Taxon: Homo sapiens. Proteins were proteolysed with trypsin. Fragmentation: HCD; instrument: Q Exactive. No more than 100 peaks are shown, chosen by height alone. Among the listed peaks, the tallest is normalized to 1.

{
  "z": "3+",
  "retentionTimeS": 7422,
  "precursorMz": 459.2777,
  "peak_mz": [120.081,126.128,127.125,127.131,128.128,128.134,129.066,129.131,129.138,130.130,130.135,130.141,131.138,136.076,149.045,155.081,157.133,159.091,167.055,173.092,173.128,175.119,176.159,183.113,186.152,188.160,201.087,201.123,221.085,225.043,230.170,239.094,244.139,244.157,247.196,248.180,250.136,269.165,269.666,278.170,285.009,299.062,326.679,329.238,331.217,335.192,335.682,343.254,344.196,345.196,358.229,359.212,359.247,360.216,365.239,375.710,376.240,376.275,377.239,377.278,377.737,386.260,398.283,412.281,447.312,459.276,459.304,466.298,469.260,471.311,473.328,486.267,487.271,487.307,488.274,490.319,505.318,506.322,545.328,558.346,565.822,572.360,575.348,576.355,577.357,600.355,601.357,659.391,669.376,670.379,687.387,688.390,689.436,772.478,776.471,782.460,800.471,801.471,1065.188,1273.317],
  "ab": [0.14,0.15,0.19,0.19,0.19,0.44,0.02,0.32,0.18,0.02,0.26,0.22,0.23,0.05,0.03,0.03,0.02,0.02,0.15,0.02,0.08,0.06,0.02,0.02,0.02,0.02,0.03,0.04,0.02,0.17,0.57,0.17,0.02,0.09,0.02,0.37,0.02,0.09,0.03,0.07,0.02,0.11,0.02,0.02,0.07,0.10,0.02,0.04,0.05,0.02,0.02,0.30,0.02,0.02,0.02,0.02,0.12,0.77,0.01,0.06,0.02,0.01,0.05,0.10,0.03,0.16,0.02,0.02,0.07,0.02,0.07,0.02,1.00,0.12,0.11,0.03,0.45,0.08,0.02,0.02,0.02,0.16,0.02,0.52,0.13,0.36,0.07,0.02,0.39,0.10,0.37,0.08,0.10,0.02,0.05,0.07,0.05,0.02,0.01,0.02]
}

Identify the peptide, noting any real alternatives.
[TMT6plex]-EQISLAEK[TMT6plex]
Estimated confidence: very high

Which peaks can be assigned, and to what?
reporter ion	126.13
reporter ion	127.13
reporter ion	127.13
reporter ion	128.13
reporter ion	128.13
reporter ion	129.13
reporter ion	129.14
reporter ion	130.13
reporter ion	130.14
reporter ion	130.14
reporter ion	131.14
AE-CO internal	173.09
IS-CO internal	173.13
IS-H2O internal	183.11
AE internal	201.09
IS internal	201.12
cleaved tag	230.17
y2-H2O^2+	244.16
a1	331.22
b1	359.21
y1-NH3	359.25
b1 M+1	360.22
y1	376.28
y1 M+1	377.28
precursor^3+	459.28
b2-H2O	469.26
b2	487.27
y2-H2O	487.31
b2 M+1	488.27
y2	505.32
y2 M+1	506.32
y3-H2O	558.35
a3	572.36
y3	576.36
y3 M+1	577.36
b3	600.36
b3 M+1	601.36
a4	659.39
b4-H2O	669.38
b4-H2O M+1	670.38
b4	687.39
b4 M+1	688.39
y4	689.44
a5	772.48
y5	776.47
b5-H2O	782.46
b5	800.47
b5 M+1	801.47

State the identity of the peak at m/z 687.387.
m/z 687.387: b4, the first 4 residues (EQIS), charge 1+.

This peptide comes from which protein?
CAP-Gly domain-containing linker protein 2 (CLIP2, Q9UDT6), residues 754 to 761.

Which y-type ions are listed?
y1, y2, y3, y4 and y5.